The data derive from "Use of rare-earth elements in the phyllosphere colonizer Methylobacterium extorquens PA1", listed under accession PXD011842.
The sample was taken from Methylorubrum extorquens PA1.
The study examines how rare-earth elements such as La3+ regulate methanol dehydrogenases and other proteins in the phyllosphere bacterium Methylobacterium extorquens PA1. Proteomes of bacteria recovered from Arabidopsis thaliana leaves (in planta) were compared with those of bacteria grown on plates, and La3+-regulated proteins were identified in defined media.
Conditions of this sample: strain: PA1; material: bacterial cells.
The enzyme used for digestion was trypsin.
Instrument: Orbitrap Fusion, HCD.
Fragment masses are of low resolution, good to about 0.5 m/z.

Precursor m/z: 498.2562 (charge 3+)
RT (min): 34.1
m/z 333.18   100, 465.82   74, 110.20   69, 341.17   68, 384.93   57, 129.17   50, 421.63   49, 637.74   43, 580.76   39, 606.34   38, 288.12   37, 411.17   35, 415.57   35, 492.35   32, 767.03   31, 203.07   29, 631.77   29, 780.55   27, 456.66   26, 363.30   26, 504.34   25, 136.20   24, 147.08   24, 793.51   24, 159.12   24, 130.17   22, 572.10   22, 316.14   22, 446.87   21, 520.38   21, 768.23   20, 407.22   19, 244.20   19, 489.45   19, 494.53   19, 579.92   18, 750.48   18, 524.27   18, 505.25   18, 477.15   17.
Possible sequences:
* TEHGLVLHTGDWK (0.99)
Formula: C67H101N19O20
Error: -0.2 ppm
Share of listed intensity explained: 45%
Bonds covered: 5 of 12
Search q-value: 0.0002
Fragment annotation:
| m/z | ion |
|---|---|
| 110.20 | immonium H |
| 129.17 | y1-18 |
| 147.08 | y1 |
| 159.12 | immonium W |
| 203.07 | a2 |
| 316.14 | y2-17 |
| 333.18 | y2 |
| 363.30 | y6-18^2 |
| 407.22 | b4-18 |
| 421.63 | y11^3 |
| 492.35 | parent-18^3 |
| 520.38 | b5-18 |
| 580.76 | b11^2 |
| 606.34 | y5 |
| 631.77 | y11^2 |
| 750.48 | b7 |